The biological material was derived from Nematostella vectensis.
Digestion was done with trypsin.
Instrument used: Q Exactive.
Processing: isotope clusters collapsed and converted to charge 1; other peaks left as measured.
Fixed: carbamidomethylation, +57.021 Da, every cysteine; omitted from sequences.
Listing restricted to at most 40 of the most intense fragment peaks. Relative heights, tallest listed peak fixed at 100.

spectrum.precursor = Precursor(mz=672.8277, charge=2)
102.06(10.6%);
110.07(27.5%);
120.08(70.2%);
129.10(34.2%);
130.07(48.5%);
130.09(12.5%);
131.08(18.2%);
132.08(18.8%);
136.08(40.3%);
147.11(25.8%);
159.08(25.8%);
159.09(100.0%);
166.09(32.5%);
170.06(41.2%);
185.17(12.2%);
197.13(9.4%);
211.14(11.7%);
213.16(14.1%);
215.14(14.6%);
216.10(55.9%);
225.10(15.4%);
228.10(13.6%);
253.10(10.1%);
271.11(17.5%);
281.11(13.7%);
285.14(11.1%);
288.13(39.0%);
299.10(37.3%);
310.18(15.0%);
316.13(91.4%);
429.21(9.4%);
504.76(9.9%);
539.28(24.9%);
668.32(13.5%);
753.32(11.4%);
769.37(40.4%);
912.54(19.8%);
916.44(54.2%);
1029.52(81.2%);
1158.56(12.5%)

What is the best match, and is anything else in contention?
WELFTETQYK 99%

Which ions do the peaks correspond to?
immonium W 159.09, b2 316.13, y8 1029.52, immonium F 120.08, y7 916.44, y6 769.37, immonium Y 136.08, a2 288.13, y1-H2O 129.10, y1 147.11, y4 539.28, y2 310.18, y5 668.32, y9 1158.56, y1-NH3 130.09, immonium E 102.06, b3 429.21

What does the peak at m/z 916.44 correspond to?
That's y7 at m/z 916.44, in other words the last 7 residues (FTETQYK), charge 1+.

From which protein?
Uncharacterized protein (NEMVEDRAFT_v1g206996, A7S577), residues 136 to 145.